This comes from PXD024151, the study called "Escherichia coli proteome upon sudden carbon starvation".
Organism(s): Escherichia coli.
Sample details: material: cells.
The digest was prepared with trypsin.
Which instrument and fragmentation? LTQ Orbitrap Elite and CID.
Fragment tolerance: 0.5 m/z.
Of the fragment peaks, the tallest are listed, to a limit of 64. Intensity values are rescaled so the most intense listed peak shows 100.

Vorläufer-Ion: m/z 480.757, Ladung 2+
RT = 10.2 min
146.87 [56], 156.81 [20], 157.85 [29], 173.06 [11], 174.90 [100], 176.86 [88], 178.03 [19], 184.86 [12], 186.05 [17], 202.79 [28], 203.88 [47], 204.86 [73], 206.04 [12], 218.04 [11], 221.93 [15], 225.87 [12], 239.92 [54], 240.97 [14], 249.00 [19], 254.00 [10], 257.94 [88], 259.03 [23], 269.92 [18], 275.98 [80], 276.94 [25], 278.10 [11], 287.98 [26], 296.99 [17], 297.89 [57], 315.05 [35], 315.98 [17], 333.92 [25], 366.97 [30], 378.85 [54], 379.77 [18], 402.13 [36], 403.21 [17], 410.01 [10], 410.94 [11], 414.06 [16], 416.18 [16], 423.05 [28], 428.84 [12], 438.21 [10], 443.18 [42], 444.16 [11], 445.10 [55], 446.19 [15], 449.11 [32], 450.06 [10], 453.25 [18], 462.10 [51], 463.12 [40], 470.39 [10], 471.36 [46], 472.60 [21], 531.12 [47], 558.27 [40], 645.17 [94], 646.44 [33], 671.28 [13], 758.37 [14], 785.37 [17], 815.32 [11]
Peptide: DSLSDKPAK
Estimated confidence: secure
Mods: none | Calculated mass: 959.4924 Da | Bond coverage: 7 of 8 | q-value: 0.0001 | Order taken from the database: D1-S2
Annotation:
174.90  a2
645.17  y6
146.87  y1
471.36  precursor-H2O++
443.18  y4
558.27  y5
315.05  y3
202.79  b2
287.98  a3
296.99  y3-H2O
758.37  y7
184.86  b2-H2O
444.16  y4 isotope
218.04  y2